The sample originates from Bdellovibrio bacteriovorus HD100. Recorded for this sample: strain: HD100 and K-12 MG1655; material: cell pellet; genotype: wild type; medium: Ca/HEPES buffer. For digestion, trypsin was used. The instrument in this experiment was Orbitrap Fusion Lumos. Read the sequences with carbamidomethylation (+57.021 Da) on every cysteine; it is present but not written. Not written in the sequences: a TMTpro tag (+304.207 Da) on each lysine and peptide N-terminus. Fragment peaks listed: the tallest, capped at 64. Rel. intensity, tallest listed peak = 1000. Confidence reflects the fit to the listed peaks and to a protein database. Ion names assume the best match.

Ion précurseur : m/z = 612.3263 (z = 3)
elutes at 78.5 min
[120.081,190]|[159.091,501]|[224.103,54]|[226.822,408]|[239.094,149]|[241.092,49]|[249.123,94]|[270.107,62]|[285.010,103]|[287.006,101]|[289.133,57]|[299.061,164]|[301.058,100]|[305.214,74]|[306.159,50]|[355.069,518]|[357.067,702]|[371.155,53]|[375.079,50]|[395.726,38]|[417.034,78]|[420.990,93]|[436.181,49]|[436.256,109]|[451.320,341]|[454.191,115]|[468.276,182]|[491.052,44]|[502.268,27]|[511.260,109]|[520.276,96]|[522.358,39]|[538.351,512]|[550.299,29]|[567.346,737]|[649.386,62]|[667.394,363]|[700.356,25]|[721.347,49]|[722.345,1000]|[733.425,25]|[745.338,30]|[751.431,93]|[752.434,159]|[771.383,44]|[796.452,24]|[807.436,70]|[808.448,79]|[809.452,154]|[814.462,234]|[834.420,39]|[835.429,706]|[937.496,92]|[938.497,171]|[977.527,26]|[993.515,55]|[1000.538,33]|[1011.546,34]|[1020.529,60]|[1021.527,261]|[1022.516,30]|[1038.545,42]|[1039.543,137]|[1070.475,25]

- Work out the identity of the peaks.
    120.08 immonium F
  159.09 immonium W
  305.21 intact tag
  436.26 b1
  451.32 y1
  538.35 y2
  550.30 b2
  649.39 y3-H2O
  667.39 y3
  700.36 y9^2+
  722.35 b4
  796.45 y4-H2O
  807.44 a5
  814.46 y4
  835.43 b5
  1000.54 y5

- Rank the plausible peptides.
  1. MNGDIWFESK (prob. 99%)

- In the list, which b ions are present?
  b1, b2, b4 and b5.

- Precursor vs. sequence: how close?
  Compared with the calculated m/z (612.3266), the error amounts to -0.5 ppm.

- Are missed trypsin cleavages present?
  No site was missed.